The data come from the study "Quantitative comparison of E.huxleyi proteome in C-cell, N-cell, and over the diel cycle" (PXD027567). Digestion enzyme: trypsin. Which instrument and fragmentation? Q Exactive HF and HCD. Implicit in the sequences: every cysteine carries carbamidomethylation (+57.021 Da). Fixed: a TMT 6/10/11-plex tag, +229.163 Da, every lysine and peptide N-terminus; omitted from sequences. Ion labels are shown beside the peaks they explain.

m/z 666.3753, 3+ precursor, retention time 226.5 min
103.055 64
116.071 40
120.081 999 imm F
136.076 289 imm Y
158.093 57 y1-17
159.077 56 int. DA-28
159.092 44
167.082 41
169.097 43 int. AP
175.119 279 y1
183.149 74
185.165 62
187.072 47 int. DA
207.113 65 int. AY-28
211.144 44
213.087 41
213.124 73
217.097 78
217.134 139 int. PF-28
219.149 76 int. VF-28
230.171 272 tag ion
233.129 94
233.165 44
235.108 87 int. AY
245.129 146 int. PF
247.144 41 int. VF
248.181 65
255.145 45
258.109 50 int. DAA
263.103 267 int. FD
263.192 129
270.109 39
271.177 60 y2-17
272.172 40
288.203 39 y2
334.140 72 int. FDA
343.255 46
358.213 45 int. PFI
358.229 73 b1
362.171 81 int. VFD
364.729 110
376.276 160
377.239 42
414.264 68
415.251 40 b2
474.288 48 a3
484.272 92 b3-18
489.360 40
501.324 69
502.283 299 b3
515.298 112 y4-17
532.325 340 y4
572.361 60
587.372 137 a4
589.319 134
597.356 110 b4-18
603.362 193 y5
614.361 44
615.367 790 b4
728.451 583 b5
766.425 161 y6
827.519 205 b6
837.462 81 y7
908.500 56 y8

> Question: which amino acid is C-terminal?
R = arginine.

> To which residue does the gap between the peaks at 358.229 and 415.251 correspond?
Taking the difference yields 57.022, in agreement with glycine (G), residue mass 57.021.

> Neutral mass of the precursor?
1996.104 Da, calculated as (m/z − 1.00728) × 3.

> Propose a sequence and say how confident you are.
{"QGSILVFDAAYAPFIR": "99%"}

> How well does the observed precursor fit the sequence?
theoretical_mz=666.3734; error=+2.8 ppm.

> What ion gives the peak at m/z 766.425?
The ion y6 gives the peak at m/z 766.425; it corresponds to the last 6 residues (YAPFIR), charge 1+.